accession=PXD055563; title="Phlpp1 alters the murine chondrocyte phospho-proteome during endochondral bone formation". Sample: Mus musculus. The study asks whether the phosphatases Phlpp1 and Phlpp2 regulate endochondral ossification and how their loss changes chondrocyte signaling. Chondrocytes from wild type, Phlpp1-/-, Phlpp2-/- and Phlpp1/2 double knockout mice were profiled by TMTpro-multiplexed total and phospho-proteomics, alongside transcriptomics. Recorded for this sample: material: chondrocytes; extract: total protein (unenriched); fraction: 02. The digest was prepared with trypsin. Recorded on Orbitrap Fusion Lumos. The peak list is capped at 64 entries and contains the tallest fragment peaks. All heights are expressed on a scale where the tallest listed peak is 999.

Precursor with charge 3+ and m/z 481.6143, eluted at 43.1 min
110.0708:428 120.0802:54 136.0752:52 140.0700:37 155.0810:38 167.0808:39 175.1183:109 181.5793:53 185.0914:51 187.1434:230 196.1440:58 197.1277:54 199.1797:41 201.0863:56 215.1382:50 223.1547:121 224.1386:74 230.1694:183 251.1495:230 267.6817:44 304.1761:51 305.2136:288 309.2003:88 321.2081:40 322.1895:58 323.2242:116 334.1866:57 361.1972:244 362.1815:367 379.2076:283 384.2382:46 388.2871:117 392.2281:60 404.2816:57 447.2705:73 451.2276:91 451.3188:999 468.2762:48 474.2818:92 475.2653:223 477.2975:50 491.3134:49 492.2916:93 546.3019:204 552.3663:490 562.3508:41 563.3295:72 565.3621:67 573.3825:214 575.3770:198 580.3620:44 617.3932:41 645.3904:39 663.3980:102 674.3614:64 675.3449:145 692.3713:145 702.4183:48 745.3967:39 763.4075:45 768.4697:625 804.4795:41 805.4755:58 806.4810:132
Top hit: QLHLAEAQTK[TMTpro] [99%]
Calculated mass: 1441.8214 Da
Error: -0.2 ppm
Bond coverage: 7 of 9
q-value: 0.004
Protein: Ribosome-binding protein 1 (Rrbp1, Q99PL5)
Position in protein: 1255-1264
Taxon: Mus musculus
Observed mass: 1441.821 Da
Residues the ladder does not order: Q1-H3
Ion assignments: 110.0708 = imm(H); 201.0863 = internal-AE; 223.1547 = internal-LH-CO; 224.1386 = b2-H2O; 251.1495 = internal-LH; 267.6817 = y2-H2O^2+; 305.2136 = whole tag; 322.1895 = internal-HLA; 361.1972 = b3-H2O; 362.1815 = b3-NH3; 379.2076 = b3; 451.2276 = internal-HLAE; 451.3188 = y1; 474.2818 = b4-H2O; 475.2653 = b4-NH3; 492.2916 = b4; 546.3019 = b5-NH3; 552.3663 = y2; 563.3295 = b5; 663.3980 = y3-NH3; 674.3614 = b6-H2O; 675.3449 = b6-NH3; 692.3713 = b6; 745.3967 = b7-H2O; 763.4075 = b7